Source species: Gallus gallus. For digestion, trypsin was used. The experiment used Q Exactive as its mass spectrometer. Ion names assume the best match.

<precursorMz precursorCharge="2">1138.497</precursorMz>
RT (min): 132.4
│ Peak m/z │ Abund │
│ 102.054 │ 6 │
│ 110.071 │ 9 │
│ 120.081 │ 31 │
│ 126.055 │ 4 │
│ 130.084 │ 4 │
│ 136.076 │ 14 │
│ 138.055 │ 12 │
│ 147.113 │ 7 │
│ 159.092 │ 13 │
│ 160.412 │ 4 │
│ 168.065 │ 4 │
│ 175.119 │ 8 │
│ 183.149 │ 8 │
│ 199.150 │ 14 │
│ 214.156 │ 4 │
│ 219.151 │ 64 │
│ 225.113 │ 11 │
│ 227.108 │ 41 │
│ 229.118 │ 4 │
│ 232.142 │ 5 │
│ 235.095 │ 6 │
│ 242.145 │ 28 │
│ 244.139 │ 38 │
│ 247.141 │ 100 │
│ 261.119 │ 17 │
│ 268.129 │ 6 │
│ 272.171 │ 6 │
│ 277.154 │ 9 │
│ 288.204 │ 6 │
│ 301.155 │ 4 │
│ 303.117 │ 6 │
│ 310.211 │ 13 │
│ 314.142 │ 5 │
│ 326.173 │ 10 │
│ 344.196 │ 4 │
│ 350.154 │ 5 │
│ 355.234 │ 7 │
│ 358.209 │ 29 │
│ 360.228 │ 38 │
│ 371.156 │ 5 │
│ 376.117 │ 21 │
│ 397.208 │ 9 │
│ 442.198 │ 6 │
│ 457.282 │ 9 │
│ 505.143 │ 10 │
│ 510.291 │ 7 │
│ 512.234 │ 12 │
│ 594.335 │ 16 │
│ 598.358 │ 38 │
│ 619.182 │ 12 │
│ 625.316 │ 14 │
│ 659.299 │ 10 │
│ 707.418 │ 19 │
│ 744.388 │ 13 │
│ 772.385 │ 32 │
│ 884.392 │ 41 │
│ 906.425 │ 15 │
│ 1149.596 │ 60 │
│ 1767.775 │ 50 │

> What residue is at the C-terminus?
K (lysine).

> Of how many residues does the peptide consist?
A total of 19 residues.

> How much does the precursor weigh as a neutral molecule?
The value is 2274.979 Da, the product of (m/z − 1.00728) and 2.

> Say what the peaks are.
147.113 y1 +K; 358.209 y3 +NP; 457.282 y4 +V; 594.335 y5 +H; 707.418 y6 +L; 1149.596 y10; 1767.775 y15; 884.392 y15++; 247.141 b2 +FV; 360.228 b3 +L; 130.084 y1-NH3; 219.151 a2; 229.118 internal DL; 505.143 internal PEC[Methylthio]E; 619.182 internal PEC[Methylthio]EN; 102.054 imm(E); 110.071 imm(H); 120.081 imm(F)

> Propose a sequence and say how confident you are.
FVLC[Methylthio]PEC[Methylthio]ENPETDLHVNPK
Chance of being right: 0.99

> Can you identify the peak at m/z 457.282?
m/z 457.282: y4, the last 4 residues (VNPK), charge 1+.

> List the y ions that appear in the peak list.
y1, y3, y4, y5, y6, y10 and y15.